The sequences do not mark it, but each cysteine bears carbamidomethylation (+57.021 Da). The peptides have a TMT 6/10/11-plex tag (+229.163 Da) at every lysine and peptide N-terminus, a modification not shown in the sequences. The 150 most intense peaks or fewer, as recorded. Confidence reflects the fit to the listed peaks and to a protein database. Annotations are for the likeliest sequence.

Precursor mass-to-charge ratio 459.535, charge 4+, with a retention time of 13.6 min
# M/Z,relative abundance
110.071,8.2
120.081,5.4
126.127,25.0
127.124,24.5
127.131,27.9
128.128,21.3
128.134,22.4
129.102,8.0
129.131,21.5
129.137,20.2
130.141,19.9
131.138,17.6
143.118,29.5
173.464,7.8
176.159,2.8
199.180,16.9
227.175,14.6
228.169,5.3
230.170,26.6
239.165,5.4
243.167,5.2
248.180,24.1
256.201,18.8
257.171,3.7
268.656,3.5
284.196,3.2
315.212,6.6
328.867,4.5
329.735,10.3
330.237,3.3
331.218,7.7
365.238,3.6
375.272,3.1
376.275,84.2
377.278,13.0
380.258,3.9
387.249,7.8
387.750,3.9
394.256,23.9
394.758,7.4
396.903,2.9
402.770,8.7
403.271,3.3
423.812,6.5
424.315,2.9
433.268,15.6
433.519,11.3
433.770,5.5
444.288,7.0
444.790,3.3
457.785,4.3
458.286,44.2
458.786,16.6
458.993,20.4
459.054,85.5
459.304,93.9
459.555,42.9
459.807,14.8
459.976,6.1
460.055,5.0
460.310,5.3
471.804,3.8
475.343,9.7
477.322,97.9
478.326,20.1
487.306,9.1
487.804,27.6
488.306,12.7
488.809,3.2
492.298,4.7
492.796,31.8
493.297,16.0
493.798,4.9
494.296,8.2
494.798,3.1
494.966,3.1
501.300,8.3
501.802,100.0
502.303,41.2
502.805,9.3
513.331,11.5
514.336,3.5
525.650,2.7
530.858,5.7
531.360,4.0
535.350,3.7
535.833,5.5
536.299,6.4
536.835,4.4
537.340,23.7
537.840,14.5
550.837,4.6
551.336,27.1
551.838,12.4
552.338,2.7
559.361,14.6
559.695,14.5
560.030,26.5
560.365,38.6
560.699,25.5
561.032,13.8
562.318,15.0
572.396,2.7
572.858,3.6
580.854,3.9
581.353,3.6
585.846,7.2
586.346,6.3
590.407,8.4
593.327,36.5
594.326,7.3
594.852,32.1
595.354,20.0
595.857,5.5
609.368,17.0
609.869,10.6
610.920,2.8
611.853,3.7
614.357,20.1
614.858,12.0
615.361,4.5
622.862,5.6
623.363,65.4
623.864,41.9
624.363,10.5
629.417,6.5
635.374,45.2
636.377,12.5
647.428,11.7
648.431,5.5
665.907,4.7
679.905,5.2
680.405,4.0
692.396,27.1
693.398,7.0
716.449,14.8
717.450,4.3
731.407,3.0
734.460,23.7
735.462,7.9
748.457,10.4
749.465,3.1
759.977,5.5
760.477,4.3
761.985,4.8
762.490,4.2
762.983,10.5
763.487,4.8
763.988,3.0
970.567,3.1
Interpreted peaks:
y1: 376.275
y2: 477.322
y2++: 239.165
y3: 590.407
y4: 647.428
y5: 734.460
b2++: 329.735
b3++: 394.256
b5++: 501.802
b6++: 551.336
b7++: 594.852
b8++: 623.363
b9++: 679.905
y3-H2O: 572.396
y4-H2O: 629.417
y4-H2O++: 315.212
y5-H2O: 716.449
b5-H2O++: 492.796
b7-H2O++: 585.846
b8-H2O++: 614.357
KE internal: 487.306
KEQ internal: 615.361
cleaved tag: 230.170
tag reporter: 126.127
tag reporter: 127.124
tag reporter: 127.131
tag reporter: 128.128
tag reporter: 128.134
tag reporter: 129.131
tag reporter: 129.137
tag reporter: 130.141
tag reporter: 131.138
b2++ isotope: 330.237
y1 isotope: 377.278
b3++ isotope: 394.758
y2 isotope: 478.326
b5-H2O++ isotope: 493.297
b5-H2O++ 2nd isotope: 493.798
b5++ isotope: 502.303
b5++ 2nd isotope: 502.805
b6++ isotope: 551.838
b6++ 2nd isotope: 552.338
b7-H2O++ isotope: 586.346
b7++ isotope: 595.354
b7++ 2nd isotope: 595.857
b8-H2O++ isotope: 614.858
b8++ isotope: 623.864
b8++ 2nd isotope: 624.363
y4 isotope: 648.431
b9++ isotope: 680.405
y5-H2O isotope: 717.450
y5 isotope: 735.462
Matches:
- AKEQSVSGLTK 99%
Elemental formula: C72[13C]12H146N17[15N]3O24
Monoisotopic mass: 1834.1132 Da
Bond coverage: 8 of 10
Protein match: Dihydrolipoamide dehydrogenase (CTHT_0048590, G0SB20)
Protein's organism: Chaetomium thermophilum

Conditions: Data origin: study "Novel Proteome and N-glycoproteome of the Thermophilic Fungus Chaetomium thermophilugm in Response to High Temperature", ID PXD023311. The material is from Thermochaetoides thermophila. Sample details: strain: CGMCC 3.17990; material: mycelium; medium: CCM medium; time: 3 days growth; temperature: 30, 50 and 55 °C mixed in one TMT set; fraction: 13. Protein digestion was performed with trypsin. Instrument and fragmentation method: Q Exactive Plus, HCD.